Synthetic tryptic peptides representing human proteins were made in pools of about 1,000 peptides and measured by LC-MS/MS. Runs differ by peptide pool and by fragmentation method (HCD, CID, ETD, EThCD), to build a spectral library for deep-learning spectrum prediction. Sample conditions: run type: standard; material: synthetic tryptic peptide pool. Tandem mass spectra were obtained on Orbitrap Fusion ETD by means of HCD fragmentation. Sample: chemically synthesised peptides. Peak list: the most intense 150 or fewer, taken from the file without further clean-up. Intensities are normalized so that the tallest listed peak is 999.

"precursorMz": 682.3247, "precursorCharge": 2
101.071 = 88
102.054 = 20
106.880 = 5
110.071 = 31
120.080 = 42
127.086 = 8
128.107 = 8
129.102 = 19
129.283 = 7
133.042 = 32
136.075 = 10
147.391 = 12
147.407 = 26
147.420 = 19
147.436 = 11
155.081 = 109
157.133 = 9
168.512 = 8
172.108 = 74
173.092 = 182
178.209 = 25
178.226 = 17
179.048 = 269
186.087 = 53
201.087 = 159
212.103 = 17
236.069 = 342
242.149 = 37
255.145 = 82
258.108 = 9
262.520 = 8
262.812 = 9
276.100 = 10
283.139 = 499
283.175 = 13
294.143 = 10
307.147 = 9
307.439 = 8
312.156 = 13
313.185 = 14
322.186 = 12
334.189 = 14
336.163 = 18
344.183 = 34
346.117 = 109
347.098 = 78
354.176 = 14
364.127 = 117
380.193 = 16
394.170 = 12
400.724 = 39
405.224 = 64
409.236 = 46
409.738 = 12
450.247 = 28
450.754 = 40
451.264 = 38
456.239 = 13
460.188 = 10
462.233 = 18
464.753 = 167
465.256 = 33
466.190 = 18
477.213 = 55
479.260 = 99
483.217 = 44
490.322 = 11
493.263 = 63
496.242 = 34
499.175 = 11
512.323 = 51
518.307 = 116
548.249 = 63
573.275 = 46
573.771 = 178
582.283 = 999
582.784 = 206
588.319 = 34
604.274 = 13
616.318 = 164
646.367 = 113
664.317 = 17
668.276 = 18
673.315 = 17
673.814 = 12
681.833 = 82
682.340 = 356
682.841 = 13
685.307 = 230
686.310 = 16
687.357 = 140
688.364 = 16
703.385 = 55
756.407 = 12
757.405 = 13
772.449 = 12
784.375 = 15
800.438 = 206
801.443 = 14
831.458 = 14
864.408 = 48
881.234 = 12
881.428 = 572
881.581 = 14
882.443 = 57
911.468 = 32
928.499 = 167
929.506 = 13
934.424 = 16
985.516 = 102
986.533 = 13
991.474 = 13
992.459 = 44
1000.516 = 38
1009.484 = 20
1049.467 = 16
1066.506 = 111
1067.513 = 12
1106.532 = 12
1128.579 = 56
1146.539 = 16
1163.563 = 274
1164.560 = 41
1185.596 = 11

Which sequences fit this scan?
1. AEPGQPVHALQGC[+57.0215] (99%)

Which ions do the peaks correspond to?
101.071 immonium Q; 102.054 immonium E; 110.071 immonium H; 127.086 int. PG-CO; 133.042 immonium C(cam); 155.081 int. PG; 173.092 a2; 179.048 y1; 186.087 int. GQ; 201.087 b2; 236.069 y2; 242.149 int. LQ; 283.139 int. PGQ; 313.185 int. ALQ; 322.186 int. HAL; 334.189 int. PVH; 346.117 y3-H2O; 347.098 y3-NH3; 364.127 y3; 380.193 int. PGQP; 405.224 int. PVHA; 450.247 int. HALQ; 460.188 y4-NH3; 466.190 b5-NH3; 477.213 y4; 479.260 int. PGQPV; 483.217 b5; 518.307 int. PVHAL; 548.249 y5; 573.771 y11-NH3(2+); 582.283 y11(2+); 582.784 y11(2+)+i; 616.318 int. PGQPVH; 646.367 int. PVHALQ; 668.276 y6-NH3; 673.315 precursor-H2O(2+); 673.814 precursor-H2O(2+)+i; 685.307 y6; 686.310 y6+i; 784.375 y7; 864.408 y8-NH3; 881.428 y8; 882.443 y8+i; 992.459 y9-NH3; 1000.516 b10; 1009.484 y9; 1066.506 y10; 1067.513 y10+i; 1128.579 b11; 1146.539 y11-NH3; 1163.563 y11; 1164.560 y11+i; 1185.596 b12